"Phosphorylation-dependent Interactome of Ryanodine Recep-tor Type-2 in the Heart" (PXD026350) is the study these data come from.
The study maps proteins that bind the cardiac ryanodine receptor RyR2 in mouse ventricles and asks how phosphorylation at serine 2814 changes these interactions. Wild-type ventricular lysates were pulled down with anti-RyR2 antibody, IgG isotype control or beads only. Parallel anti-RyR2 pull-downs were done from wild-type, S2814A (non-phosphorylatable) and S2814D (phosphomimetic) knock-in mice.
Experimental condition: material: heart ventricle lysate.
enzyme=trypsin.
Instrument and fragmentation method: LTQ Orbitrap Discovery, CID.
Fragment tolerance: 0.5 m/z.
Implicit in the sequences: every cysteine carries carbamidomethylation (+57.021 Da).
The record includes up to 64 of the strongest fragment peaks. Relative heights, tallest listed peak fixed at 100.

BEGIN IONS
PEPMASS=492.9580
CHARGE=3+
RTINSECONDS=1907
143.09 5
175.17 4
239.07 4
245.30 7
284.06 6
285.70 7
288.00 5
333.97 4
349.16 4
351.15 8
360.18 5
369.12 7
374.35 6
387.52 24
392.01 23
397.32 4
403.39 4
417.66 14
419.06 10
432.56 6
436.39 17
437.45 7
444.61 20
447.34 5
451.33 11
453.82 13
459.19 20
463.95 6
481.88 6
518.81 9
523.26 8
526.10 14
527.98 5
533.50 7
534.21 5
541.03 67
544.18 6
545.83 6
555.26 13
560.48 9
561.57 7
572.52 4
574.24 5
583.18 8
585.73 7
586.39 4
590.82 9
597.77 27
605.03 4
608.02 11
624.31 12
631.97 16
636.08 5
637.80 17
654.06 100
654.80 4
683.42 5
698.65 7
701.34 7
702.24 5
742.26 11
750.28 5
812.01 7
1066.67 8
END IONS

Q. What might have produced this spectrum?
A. GILLYGTKAQREK
Chance of being right: 99%
Close rivals: n/a

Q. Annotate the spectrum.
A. y11++ at 654.06, y9++ at 541.03, y10++ at 597.77, y8++ or b9++ at 459.19, b12+++ at 444.61, y11+++ at 436.39, b5 or y4 at 560.48, b10++ at 523.26, b3 at 284.06, a2 at 143.09, b4 at 397.32